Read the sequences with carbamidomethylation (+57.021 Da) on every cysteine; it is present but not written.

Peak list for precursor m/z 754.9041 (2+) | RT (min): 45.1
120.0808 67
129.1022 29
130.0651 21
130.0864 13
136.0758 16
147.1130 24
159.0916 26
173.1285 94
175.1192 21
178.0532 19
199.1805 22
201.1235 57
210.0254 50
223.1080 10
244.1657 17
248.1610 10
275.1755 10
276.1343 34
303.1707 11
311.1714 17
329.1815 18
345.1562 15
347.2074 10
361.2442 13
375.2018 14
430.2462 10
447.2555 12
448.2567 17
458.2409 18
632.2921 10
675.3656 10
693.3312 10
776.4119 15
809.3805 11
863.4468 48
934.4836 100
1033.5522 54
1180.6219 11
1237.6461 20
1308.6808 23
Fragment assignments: 120.0808 [imm. F], 129.1022 [y1-H2O], 130.0864 [y1-NH3], 147.1130 [y1], 173.1285 [a2], 201.1235 [b2], 244.1657 [a3], 248.1610 [y2], 276.1343 [internal-AGF], 311.1714 [b4-H2O], 329.1815 [b4], 361.2442 [y3], 375.2018 [internal-AGFV], 458.2409 [b5-H2O], 675.3656 [y6], 776.4119 [y7], 863.4468 [y8], 934.4836 [y9], 1033.5522 [y10], 1180.6219 [y11], 1237.6461 [y12], 1308.6808 [y13]
Candidate peptides:
#1 SIAGFVASTNAELTK (firm)
Mass error: +3.6 ppm
Explained intensity: 70%
From protein: Piwi-like protein 3 (PIWIL3, Q7Z3Z3)
Protein positions: 665-679
Precursor neutral mass: 1507.794 Da

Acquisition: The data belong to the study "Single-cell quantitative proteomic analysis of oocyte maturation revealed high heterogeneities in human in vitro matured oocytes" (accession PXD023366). Origin (species): Homo sapiens. Digestion of the proteins employed trypsin. Fragment spectra were generated by HCD and measured on Q Exactive HF.